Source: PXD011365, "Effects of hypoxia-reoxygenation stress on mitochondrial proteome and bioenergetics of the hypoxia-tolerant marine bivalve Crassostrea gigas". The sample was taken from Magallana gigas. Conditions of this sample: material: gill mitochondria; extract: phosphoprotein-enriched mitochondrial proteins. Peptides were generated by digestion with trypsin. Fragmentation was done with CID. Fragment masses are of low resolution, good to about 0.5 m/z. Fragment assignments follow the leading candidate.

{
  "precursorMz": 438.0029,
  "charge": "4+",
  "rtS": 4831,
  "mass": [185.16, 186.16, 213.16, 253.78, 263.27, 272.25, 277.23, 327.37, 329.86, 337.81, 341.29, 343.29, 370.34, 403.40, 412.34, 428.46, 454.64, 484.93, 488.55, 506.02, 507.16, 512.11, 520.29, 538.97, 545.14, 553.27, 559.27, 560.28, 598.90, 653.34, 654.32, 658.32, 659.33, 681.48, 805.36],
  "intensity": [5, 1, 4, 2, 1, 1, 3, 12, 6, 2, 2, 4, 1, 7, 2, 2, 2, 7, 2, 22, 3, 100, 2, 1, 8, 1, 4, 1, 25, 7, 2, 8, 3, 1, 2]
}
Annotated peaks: 506.02 y(9)++, 598.90 y(11)++
Call: IINVIGEPIDERGPVK 90%
Chemical formula: C78H133N21O24
Precursor mass error: -0.4 ppm
Backbone bonds with an ion: 2 of 15
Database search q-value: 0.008